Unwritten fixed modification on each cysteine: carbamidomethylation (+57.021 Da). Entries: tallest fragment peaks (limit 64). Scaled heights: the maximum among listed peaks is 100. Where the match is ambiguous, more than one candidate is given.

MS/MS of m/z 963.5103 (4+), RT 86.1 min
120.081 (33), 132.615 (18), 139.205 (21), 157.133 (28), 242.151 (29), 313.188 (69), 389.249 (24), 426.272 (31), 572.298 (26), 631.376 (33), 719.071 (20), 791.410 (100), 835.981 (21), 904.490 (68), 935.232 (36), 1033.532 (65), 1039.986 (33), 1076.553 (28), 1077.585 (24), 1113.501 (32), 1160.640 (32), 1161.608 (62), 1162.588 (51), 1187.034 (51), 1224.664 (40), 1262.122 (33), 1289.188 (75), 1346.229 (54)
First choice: ALQIPLPTRPHWFLLFGTTEEEIQEICIETLR [90%]
Modified residues: only the fixed ones
Elemental formula: C177H276N44O50S
Calculated mass: 3850.0128 Da
Precursor mass error: -0.2 ppm
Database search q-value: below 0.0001
Taxon: Homo sapiens
Marked peaks: 120.081 immonium F | 157.133 a2 | 242.151 int(LQ) | 313.188 b3 | 389.249 y3 | 426.272 b4 | 572.298 y9-18^2 | 631.376 y5 | 791.410 y6 | 835.981 b14^2 | 904.490 y7 | 1033.532 y8 | 1161.608 y9 | 1224.664 b21^2 | 1289.188 b22^2

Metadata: The sample originates from Homo sapiens. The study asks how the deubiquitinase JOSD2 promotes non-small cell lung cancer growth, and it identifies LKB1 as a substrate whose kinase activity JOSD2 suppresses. Sample conditions: material: cell lysate affinity pull-down. Cleavage enzyme: trypsin. The instrument in this experiment was Q Exactive Plus; ions were fragmented by HCD.